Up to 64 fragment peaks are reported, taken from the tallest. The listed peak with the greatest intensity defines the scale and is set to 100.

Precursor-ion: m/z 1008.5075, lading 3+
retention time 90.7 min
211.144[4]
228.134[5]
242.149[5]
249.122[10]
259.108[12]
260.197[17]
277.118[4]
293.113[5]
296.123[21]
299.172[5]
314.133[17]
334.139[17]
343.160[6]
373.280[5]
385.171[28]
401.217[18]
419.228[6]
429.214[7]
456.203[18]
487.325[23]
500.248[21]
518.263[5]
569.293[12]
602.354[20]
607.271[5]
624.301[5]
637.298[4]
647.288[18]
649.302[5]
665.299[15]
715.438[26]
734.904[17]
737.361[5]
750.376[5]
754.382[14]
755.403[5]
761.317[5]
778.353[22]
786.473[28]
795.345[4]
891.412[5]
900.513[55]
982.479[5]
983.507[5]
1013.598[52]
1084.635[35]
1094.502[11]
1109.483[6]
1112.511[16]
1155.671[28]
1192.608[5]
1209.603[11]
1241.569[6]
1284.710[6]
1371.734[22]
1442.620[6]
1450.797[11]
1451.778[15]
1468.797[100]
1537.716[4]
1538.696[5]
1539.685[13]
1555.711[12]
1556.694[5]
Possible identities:
* EFGIAM[Oxidation]IGNYESNLPSEAALNALDNILK - 0.99
Mods: oxidation on M6 | Elemental formula: C133H211N33O45S | Monoisotopic mass: 3022.4958 Da | Matched intensity: 81% | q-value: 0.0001 | Protein match: Peptidoglycan-recognition protein (DPMN_056893, A0A9D4CSJ6) | Protein positions: 119-146 | Species: Dreissena polymorpha | Neutral mass: 3022.501 Da
Labelled peaks:
| m/z | ion |
|---|---|
| 211.144 | int(LP) |
| 228.134 | int(NL) |
| 242.149 | int(GIA) |
| 249.122 | a(2) |
| 259.108 | b(2)-H2O |
| 260.197 | y(2) |
| 277.118 | b(2) |
| 293.113 | int(YE) |
| 296.123 | int(PSE-H2O) |
| 299.172 | int(ALN) |
| 314.133 | int(PSE) |
| 334.139 | b(3) |
| 343.160 | int(LDN) |
| 373.280 | y(3) |
| 385.171 | int(PSEA) |
| 429.214 | b(4)-H2O |
| 487.325 | y(4) |
| 500.248 | b(5)-H2O |
| 518.263 | b(5) |
| 569.293 | int(PSEAAL) |
| 602.354 | y(5) |
| 637.298 | a(6) |
| 647.288 | b(6)-H2O |
| 665.299 | b(6) |
| 715.438 | y(6) |
| 734.904 | y(14)(2+) |
| 786.473 | y(7) |
| 900.513 | y(8) |
| 1013.598 | y(9) |
| 1084.635 | y(10) |
| 1094.502 | b(10)-H2O |
| 1112.511 | b(10) |
| 1155.671 | y(11) |
| 1241.569 | b(11) |
| 1284.710 | y(12) |
| 1371.734 | y(13) |
| 1442.620 | b(13) |
| 1450.797 | y(14)-H2O |
| 1451.778 | y(14)-NH3 |
| 1468.797 | y(14) |
| 1537.716 | b(14)-H2O |
| 1538.696 | b(14)-NH3 |
| 1555.711 | b(14) |

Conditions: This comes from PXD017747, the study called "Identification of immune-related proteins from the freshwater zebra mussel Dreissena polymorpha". Organism: Dreissena polymorpha. Proteins were proteolysed with trypsin. The experiment used Q Exactive HF as its mass spectrometer.